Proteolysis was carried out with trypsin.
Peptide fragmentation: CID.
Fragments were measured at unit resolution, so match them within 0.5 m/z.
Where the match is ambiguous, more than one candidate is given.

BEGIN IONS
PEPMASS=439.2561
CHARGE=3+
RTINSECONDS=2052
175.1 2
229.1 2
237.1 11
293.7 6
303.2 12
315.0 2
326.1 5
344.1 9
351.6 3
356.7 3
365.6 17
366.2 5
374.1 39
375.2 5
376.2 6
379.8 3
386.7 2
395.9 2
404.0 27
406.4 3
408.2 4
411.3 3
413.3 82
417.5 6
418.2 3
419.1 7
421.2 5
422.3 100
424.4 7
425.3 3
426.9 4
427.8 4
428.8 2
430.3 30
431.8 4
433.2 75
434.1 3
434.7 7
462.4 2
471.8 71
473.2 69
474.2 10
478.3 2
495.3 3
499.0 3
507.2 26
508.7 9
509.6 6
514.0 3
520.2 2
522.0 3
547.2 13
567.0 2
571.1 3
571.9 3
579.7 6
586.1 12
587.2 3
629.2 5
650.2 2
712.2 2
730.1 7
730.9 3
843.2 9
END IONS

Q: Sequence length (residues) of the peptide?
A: Length: 10 residues.

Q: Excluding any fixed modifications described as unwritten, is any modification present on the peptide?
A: Yes: a TMT 6/10/11-plex tag on the N-terminus.

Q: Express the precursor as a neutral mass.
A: The value is 1314.746 Da, the product of (m/z − 1.00728) and 3.

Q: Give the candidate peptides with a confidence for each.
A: (+229.16)-GVNETLVAQR (0.99)

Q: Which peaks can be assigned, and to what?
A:
422.3  b6^2+
413.3  b6-H2O^2+
433.2  parent-H2O^3+
471.8  b7^2+
473.2  y4
374.1  y3
507.2  b8^2+
365.6  b5^2+
303.2  y2
586.1  y5
237.1  y4^2+
474.2  y4 13C
843.2  b6
344.1  y6^2+
293.7  y5^2+
375.2  y3 13C
629.2  b4
587.2  y5 13C
175.1  y1